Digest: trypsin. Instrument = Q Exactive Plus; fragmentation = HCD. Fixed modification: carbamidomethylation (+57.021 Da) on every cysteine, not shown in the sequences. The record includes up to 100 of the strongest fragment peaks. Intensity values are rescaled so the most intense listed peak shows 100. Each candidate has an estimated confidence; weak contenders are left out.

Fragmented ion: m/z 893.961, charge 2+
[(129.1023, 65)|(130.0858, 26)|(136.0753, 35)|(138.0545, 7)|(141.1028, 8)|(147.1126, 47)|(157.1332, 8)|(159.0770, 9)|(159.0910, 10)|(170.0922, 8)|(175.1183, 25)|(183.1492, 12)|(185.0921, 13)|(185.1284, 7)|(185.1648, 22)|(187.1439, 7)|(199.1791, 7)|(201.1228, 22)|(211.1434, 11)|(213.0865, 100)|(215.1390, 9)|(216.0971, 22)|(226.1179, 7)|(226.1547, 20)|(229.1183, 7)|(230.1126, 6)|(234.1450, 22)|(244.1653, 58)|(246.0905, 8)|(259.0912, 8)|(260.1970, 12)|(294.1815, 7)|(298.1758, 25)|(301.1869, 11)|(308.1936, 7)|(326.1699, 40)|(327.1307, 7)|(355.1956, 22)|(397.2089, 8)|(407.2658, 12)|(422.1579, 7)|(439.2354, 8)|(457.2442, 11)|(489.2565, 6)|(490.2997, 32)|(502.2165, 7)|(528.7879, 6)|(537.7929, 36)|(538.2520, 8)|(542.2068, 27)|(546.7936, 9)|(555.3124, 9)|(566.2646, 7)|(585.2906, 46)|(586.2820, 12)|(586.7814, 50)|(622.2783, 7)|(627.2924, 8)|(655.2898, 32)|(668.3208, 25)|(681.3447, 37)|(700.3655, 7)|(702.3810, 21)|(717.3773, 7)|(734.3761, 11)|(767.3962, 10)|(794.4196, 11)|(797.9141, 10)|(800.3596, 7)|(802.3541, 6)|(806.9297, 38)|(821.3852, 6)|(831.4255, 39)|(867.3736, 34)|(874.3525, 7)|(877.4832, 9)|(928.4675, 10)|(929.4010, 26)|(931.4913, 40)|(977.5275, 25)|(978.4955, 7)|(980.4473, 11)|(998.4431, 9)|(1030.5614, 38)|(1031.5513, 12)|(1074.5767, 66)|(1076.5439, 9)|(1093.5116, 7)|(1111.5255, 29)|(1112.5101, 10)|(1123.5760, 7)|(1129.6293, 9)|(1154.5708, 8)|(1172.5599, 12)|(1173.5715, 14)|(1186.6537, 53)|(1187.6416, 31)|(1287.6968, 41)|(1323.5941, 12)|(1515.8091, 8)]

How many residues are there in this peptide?
It contains 16 residues.

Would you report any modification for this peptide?
The answer is no.

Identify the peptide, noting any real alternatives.
SSPDLTGVVHIYEELK
Confidence: 99%

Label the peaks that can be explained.
y1 147.1126; y2 260.1970; y5 681.3447; y6 794.4196; y7 931.4913; y8 1030.5614; y9 1129.6293; y10 1186.6537; y11 1287.6968; y13 1515.8091; y14^2 806.9297; y1-H2O 129.1023; y1-NH3 130.0858; int PDL 326.1699; int YEE 422.1579; Imm-Y 136.0753

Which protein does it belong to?
TOM1-like protein 2 (Tom1l2, Q5SRX1), residues 130 to 145.

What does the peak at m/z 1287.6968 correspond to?
m/z 1287.6968 is y11: the last 11 residues (TGVVHIYEELK), charge 1+.

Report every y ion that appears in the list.
y1, y2, y5, y6, y7, y8, y9, y10, y11, y13 and y14.

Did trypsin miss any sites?
Zero.